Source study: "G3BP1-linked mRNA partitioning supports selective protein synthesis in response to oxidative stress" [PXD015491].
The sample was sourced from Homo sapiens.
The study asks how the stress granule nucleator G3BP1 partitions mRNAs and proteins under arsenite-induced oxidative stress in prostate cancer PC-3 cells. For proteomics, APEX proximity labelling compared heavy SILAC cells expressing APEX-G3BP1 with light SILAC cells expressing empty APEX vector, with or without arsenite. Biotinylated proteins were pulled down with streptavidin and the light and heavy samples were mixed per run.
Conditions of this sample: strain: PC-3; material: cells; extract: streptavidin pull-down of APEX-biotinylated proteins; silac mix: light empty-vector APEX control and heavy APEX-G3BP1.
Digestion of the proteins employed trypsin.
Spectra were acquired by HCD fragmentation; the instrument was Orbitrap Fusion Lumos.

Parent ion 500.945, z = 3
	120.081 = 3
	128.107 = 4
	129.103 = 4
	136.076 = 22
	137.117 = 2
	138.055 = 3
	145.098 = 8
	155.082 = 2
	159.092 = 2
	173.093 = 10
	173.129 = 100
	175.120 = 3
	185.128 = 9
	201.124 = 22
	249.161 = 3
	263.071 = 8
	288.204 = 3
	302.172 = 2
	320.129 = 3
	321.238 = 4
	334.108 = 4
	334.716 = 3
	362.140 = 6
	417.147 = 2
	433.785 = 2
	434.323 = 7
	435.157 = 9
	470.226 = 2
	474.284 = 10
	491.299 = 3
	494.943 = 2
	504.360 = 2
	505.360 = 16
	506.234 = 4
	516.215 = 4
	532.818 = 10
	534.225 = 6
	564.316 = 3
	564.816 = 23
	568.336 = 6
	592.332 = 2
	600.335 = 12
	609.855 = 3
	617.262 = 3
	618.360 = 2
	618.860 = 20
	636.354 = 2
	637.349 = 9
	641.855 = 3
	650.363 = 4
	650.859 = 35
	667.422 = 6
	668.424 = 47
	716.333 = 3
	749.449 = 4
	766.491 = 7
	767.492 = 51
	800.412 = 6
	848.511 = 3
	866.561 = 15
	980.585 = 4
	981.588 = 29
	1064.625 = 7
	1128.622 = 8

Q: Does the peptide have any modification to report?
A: Yes. Reportable: oxidation on M5, a heavy SILAC label on K12 and a heavy SILAC label on R13.

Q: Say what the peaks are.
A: 185.13 y1; 321.24 y2; 434.32 y3; 505.36 y4; 668.42 y5; 334.72 y5^2+; 767.49 y6; 866.56 y7; 433.79 y7^2+; 981.59 y8; 491.30 y8^2+; 1128.62 y9; 564.82 y9^2+; 600.34 y10^2+; 650.86 y11^2+; 201.12 b2; 302.17 b3; 1064.63 y9-CH4SO; 532.82 y9-CH4SO^2+; 568.34 y10-CH4SO^2+; 618.86 y11-CH4SO^2+; 641.86 y11-H2O^2+; 617.26 b6-H2O; 716.33 b7-H2O; 173.13 a2; 494.94 parent-H2O^3+; 145.10 int(TA-CO); 155.08 int(TA-H2O); 173.09 int(TA); 263.07 int(M(ox)D); 320.13 int(TAM(ox)); 334.11 int(AM(ox)D); 362.14 int(M(ox)DV); 435.16 int(TAM(ox)D); 136.08 Y immonium

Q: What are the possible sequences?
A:
#1 TVTAM(ox)DVVYALK(+8)R(+10) (confidence 0.99)

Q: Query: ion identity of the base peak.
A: m/z: 173.129 | Ion: a2 | Description: the first 2 residues (TV), charge 1+, minus CO

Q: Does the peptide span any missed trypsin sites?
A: Zero.

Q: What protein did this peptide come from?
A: Histone H4 (H4C1, P62805), residues 81 to 93.